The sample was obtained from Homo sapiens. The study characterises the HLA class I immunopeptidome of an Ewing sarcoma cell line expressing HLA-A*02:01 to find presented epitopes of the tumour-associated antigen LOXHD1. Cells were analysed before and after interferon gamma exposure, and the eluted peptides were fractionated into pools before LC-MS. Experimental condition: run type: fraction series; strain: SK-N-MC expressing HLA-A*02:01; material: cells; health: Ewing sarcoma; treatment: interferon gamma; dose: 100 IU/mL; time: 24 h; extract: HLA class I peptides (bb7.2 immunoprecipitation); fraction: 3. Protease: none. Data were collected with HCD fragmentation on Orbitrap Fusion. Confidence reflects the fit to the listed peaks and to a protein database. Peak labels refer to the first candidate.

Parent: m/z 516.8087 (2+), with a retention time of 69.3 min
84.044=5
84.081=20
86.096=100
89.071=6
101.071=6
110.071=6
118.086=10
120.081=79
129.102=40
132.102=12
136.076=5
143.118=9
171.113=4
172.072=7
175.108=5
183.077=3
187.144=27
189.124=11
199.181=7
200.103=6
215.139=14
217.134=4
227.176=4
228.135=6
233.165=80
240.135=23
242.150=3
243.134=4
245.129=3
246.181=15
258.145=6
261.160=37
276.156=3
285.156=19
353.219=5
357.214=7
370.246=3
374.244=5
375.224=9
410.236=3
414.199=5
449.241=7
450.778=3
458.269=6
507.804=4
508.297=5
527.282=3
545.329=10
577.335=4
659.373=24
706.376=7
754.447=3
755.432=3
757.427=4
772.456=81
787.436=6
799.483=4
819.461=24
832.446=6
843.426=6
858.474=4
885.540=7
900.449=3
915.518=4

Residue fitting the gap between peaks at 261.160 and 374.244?
The two peaks differ by 113.084; this matches leucine or isoleucine (L/I), residue mass 113.084.

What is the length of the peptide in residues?
It contains 9 residues.

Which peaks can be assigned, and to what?
86.10 is imm. L/I; 772.46 is y7; 233.17 is a2; 120.08 is imm. F; 261.16 is b2; 659.37 is y6; 240.14 is int(EK-18); 84.08 is imm. K-17; 285.16 is int(ING); 246.18 is y2; 215.14 is int(IE-28); 118.09 is y1; 545.33 is y5; 375.22 is y3; 143.12 is int(GI-28); 199.18 is int(II-28); 885.54 is y8; 172.07 is int(NG); 357.21 is y3-18; 228.14 is int(IN); 258.15 is int(EK); 458.27 is b8(2+); 787.44 is b7; 84.04 is imm. E-18; 414.20 is int(NGIE); 374.24 is b3; 508.30 is precursor-17(2+); 243.13 is int(IE); 507.80 is precursor-18(2+); 171.11 is int(GI); 227.18 is int(II); 755.43 is y7-17; 754.45 is y7-18

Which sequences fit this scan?
FIINGIEKV
Assignment confidence: confident, 99%

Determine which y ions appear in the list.
y1, y2, y3, y5, y6, y7 and y8.

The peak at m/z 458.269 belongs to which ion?
The peak at m/z 458.269 is assigned to b8(2+), which represents the first 8 residues (FIINGIEK), charge 2+.

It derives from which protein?
DNA-directed RNA polymerase I subunit RPA2 (POLR1B, Q9H9Y6), residues 170 to 178.

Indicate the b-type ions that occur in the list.
b2, b3, b7 and b8.